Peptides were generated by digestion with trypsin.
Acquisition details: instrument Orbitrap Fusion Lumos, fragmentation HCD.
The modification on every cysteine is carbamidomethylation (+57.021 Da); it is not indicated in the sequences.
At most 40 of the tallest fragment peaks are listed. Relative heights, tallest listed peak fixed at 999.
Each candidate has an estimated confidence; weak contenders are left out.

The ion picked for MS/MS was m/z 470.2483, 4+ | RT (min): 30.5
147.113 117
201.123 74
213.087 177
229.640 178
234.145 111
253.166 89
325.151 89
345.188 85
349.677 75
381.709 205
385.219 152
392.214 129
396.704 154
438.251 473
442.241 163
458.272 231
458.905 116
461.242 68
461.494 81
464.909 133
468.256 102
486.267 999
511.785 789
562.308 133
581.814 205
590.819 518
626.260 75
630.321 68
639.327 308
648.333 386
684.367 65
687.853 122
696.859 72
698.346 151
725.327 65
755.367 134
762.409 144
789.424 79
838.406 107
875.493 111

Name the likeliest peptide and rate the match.
1) LRDTPDGTFLVRDASSK (99%)

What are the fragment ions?
147.113 y1 | 213.087 internal PD | 234.145 y2 | 253.166 b2-NH3 | 349.677 b6++ | 381.709 y7++ | 385.219 b3 | 392.214 y4 | 438.251 y8++ | 442.241 internal VRDA | 458.272 a4 | 464.909 y13+++ | 468.256 b4-H2O | 486.267 b4 | 511.785 y9++ | 562.308 y10++ | 581.814 y11-H2O++ | 590.819 y11++ | 639.327 y12-H2O++ | 648.333 y12++ | 687.853 y13-H2O++ | 696.859 y13++ | 698.346 b6 | 755.367 b7 | 762.409 y7 | 838.406 b8-H2O | 875.493 y8

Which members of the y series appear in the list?
y1, y2, y4, y7, y8, y9, y10, y11, y12 and y13.

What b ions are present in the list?
b3, b4, b6 and b7.

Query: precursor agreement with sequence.
The error is -0.1 ppm, given a calculated m/z of 470.2483.

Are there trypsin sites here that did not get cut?
The sequence shows 2: after R2 and R12.